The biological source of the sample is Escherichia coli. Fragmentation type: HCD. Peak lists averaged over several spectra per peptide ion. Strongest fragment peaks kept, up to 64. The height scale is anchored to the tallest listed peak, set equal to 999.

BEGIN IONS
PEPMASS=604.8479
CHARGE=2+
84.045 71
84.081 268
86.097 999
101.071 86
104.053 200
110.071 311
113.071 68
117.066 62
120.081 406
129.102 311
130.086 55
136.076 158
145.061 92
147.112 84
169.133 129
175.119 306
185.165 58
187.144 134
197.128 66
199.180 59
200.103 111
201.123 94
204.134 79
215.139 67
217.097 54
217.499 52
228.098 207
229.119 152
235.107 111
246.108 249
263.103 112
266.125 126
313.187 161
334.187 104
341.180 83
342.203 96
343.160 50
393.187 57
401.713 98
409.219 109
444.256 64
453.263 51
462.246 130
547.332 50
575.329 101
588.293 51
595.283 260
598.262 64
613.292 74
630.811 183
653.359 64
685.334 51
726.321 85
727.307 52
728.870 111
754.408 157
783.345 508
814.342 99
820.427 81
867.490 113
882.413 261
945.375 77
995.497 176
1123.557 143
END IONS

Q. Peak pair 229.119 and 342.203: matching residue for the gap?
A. The difference is 113.084, which corresponds to leucine or isoleucine (L/I), residue mass 113.084.

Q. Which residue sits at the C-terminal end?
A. Lysine [K].

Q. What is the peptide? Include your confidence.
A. LDILTYTNKK - 99%

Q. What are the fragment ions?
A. {"86.10": "immonium L/I", "129.10": "y1-H2O", "84.08": "immonium K-NH3", "136.08": "immonium Y", "754.41": "y6", "229.12": "b2", "867.49": "y7", "342.20": "b3", "201.12": "a2", "147.11": "y1", "653.36": "y5", "130.09": "y1-NH3"}

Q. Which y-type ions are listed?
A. y1, y5, y6 and y7.

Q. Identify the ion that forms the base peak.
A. Identity of m/z 86.097: immonium L/I - the immonium ion of leucine or isoleucine.